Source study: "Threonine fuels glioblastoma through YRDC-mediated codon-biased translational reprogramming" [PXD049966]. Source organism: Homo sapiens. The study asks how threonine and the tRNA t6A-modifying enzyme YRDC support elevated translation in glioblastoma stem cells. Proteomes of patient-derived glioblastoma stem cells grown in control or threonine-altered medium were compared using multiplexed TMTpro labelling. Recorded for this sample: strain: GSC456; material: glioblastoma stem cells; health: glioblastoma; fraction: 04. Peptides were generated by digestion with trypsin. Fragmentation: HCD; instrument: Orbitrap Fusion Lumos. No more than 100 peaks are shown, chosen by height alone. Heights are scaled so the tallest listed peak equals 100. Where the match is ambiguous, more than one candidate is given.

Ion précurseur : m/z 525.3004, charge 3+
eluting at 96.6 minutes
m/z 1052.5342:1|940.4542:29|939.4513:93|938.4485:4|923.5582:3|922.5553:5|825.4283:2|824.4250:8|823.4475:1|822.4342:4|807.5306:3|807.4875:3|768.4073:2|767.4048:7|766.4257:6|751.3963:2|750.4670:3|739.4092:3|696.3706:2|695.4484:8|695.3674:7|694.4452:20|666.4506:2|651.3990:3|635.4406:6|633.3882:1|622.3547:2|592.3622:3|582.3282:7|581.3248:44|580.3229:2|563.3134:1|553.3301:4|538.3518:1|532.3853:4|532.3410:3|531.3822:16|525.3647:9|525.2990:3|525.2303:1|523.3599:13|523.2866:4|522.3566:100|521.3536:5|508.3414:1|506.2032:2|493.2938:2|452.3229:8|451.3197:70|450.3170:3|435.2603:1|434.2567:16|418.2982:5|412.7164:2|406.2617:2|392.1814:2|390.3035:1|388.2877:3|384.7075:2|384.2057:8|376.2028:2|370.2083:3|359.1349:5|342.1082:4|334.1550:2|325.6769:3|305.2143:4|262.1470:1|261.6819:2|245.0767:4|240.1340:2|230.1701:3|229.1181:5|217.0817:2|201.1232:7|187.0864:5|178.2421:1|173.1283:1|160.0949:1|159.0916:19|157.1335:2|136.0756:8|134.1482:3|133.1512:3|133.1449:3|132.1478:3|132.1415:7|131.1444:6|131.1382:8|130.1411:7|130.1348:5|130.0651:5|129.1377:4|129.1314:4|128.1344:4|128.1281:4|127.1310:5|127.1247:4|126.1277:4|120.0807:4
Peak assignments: 451.3197 is y1, 522.3566 is y2, 261.6819 is y2 2+, 635.4406 is y3, 750.4670 is y4, 807.4875 is y5, 434.2567 is b1, 581.3248 is b2, 767.4048 is b3, 824.4250 is b4, 939.4513 is b5, 1052.5342 is b6, 563.3134 is b2-H2O, 406.2617 is a1, 553.3301 is a2, 739.4092 is a3, 525.2990 is p 3+, 201.1232 is internal DI-CO, 229.1181 is internal DI, 334.1550 is internal FW, 359.1349 is internal WGD, 506.2032 is internal FWGD, 120.0807 is Imm-F, 159.0916 is Imm-W, 305.2143 is tag ion, 126.1277 is reporter ion, 127.1247 is reporter ion, 127.1310 is reporter ion, 128.1281 is reporter ion, 128.1344 is reporter ion, 129.1314 is reporter ion, 129.1377 is reporter ion, 130.1348 is reporter ion, 130.1411 is reporter ion, 131.1382 is reporter ion, 131.1444 is reporter ion, 132.1415 is reporter ion, 132.1478 is reporter ion, 133.1449 is reporter ion, 133.1512 is reporter ion, 134.1482 is reporter ion, 160.0949 is Imm-W 13C, 435.2603 is b1 13C, 452.3229 is y1 13C, 523.3599 is y2 13C, 582.3282 is b2 13C, 768.4073 is b3 13C, 825.4283 is b4 13C, 940.4542 is b5 13C
Putative peptide: [TMTpro]-EFWGDIAK[TMTpro], probability 99%
Molecular formula: C62[13C]14H114N12[15N]4O19 | Calculated monoisotopic mass: 1572.8797 Da | Precursor error: -0.2 ppm | Explained intensity: 74% | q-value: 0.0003 | Species: Homo sapiens